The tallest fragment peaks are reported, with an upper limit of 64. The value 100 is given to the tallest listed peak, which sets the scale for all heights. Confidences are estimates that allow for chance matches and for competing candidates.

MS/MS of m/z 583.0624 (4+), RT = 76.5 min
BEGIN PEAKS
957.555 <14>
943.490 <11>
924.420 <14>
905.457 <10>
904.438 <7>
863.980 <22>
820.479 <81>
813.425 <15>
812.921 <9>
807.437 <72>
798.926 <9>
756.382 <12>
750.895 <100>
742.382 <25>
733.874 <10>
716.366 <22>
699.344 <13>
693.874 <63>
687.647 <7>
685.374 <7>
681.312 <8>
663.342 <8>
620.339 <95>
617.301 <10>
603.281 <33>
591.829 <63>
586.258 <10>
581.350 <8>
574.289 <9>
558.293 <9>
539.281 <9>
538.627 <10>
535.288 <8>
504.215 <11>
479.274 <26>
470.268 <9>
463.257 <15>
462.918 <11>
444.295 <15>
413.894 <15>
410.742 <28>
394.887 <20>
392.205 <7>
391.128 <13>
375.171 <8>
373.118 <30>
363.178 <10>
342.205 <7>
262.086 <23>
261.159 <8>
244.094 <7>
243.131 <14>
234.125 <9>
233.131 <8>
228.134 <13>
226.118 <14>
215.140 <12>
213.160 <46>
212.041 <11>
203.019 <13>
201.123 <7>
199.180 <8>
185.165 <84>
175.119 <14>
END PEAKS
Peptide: VLENM[Oxidation]ILNFGPQHPAAHGVLR (firm)
Modifications: oxidation on M5
Precursor mass error: +1.9 ppm
Cleavages seen: 14 of 20
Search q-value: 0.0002
Precursor neutral mass: 2328.220 Da
Residues the ladder does not order: N4-M5, P11-Q12, P14-A16, G18-L20
Peaks accounted for:
BEGIN PEAKS
957.555 <14> (n/a)
943.490 <11> (b8)
924.420 <14> (n/a)
905.457 <10> (n/a)
904.438 <7> (n/a)
863.980 <22> (y16++)
820.479 <81> (y8)
813.425 <15> (n/a)
812.921 <9> (n/a)
807.437 <72> (y15++)
798.926 <9> (y15-NH3++)
756.382 <12> (n/a)
750.895 <100> (y14++)
742.382 <25> (y14-NH3++)
733.874 <10> (n/a)
716.366 <22> (b6)
699.344 <13> (b6-NH3)
693.874 <63> (y13++)
687.647 <7> (n/a)
685.374 <7> (n/a)
681.312 <8> (n/a)
663.342 <8> (y18+++)
620.339 <95> (y12++)
617.301 <10> (n/a)
603.281 <33> (b5)
591.829 <63> (y11++)
586.258 <10> (b5-NH3)
581.350 <8> (y5)
574.289 <9> (n/a)
558.293 <9> (y20++++)
539.281 <9> (b5-CH4SO)
538.627 <10> (y15+++)
535.288 <8> (n/a)
504.215 <11> (internal LENM[Oxidation])
479.274 <26> (y9++)
470.268 <9> (n/a)
463.257 <15> (n/a)
462.918 <11> (y13+++)
444.295 <15> (y4)
413.894 <15> (y12+++)
410.742 <28> (y8++)
394.887 <20> (y11+++)
392.205 <7> (n/a)
391.128 <13> (internal ENM[Oxidation])
375.171 <8> (internal NM[Oxidation]I)
373.118 <30> (internal ENM[Oxidation]-H2O)
363.178 <10> (internal PQH)
342.205 <7> (b3)
262.086 <23> (internal NM[Oxidation])
261.159 <8> (n/a)
244.094 <7> (internal EN)
243.131 <14> (n/a)
234.125 <9> (n/a)
233.131 <8> (n/a)
228.134 <13> (internal LN)
226.118 <14> (internal PQ)
215.140 <12> (n/a)
213.160 <46> (b2)
212.041 <11> (n/a)
203.019 <13> (n/a)
201.123 <7> (n/a)
199.180 <8> (n/a)
185.165 <84> (a2)
175.119 <14> (y1)
END PEAKS

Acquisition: Species listed for the study: Caenorhabditis briggsae and Pristionchus pacificus. The study tests whether the nematode GTSF-1 binds the RNA-dependent RNA polymerase RRF-3, rather than PIWI, across nematode species, and maps the binding domain. Immunoprecipitation with mass spectrometry of GTSF-1 from gravid adult lysates of C. briggsae and P. pacificus was compared with rabbit IgG control pull-downs or gtsf-1 deletion animals, with 4 biological replicates. Cleavage enzyme: trypsin. MS/MS on Q Exactive Plus, fragmentation by HCD.